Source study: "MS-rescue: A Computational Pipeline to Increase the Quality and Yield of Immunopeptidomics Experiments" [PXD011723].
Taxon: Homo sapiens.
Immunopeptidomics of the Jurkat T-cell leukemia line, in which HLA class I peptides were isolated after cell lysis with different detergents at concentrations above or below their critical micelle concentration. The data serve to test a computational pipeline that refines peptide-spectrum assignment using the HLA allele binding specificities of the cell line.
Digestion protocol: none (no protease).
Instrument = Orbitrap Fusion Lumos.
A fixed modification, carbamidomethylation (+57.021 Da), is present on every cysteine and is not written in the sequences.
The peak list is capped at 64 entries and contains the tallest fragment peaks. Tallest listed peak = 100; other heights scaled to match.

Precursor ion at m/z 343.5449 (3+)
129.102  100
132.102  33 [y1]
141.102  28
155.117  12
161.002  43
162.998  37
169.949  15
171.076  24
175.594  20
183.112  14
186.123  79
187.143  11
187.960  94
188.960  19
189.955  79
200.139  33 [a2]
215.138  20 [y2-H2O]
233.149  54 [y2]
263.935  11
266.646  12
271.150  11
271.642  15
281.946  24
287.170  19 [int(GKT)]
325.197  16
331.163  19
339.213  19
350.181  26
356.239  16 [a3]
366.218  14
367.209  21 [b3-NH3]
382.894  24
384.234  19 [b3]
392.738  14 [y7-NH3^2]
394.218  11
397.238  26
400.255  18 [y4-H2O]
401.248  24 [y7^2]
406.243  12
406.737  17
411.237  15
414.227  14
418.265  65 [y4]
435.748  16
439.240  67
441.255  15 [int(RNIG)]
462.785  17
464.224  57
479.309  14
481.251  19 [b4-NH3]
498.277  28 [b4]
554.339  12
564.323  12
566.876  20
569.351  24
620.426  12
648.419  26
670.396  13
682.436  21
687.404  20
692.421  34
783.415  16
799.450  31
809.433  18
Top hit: NIRNIGKTL
Estimated confidence: 99%
Mods: none
Chemical formula: C44H81N15O13
Theoretical neutral mass: 1027.6138 Da
Error: -0.9 ppm
Explained intensity: 24%
Bonds covered: 6 of 8
Taxon: Homo sapiens
Residues whose order the peaks leave open: N1-I2, G6-K7